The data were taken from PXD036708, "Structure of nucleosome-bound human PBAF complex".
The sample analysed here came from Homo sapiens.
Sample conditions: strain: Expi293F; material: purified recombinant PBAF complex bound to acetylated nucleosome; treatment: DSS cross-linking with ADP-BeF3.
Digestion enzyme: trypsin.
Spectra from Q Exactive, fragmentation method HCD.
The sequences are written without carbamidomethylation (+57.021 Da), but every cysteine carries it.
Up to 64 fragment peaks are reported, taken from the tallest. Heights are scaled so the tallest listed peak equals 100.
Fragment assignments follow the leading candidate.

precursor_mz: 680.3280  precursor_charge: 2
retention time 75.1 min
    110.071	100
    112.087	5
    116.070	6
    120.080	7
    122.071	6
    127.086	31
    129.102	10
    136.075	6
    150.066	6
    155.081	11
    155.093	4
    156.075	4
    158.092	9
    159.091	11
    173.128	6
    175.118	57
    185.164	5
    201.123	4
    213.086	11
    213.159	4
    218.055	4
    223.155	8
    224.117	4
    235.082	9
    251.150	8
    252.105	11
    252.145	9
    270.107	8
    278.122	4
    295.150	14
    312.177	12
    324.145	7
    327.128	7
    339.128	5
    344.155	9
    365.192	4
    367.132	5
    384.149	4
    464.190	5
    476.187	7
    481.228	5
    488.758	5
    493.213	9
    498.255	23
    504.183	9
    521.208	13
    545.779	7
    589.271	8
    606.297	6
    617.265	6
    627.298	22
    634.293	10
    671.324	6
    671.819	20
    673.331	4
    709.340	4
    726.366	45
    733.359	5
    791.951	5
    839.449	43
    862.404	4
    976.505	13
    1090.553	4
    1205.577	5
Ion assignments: 175.118 y1 +R, 312.177 y2 +H, 498.255 y3 +W, 627.298 y4 +E, 726.366 y5 +V, 839.449 y6 +L, 976.505 y7 +H, 488.758 y7(2+), 1090.553 y8 +N, 545.779 y8(2+), 1205.577 y9 +D, 155.081 b2 +GP, 270.107 b3 +D, 384.149 b4 +N, 521.208 b5 +H, 634.293 b6 +L, 733.359 b7 +V, 862.404 b8 +E, 158.092 y1-NH3, 295.150 y2-NH3, 481.228 y3-NH3, 709.340 y5-NH3, 504.183 b5-NH3, 252.105 b5-H2O(2+), 617.265 b6-NH3, 127.086 a2, 493.213 a5, 606.297 a6, 671.324 prec-H2O(2+), 671.819 prec-NH3(2+), 185.164 LV-CO internal, 213.086 PD internal, 213.159 LV internal, 223.155 HL-CO internal, 251.150 HL internal, 324.145 WH internal, 327.128 PDN internal, 365.192 NHL internal, 367.132 DNH internal, 464.190 PDNH internal, 110.071 imm(H), 112.087 imm(R-NH3), 159.091 imm(W)
Sequences that fit:
* GPDNHLVEWHR - very strong
Formula: C60H86N20O17 | Precursor error: -4.8 ppm | Intensity explained: 83% | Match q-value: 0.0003 | Cleavage: one end was not made by the enzyme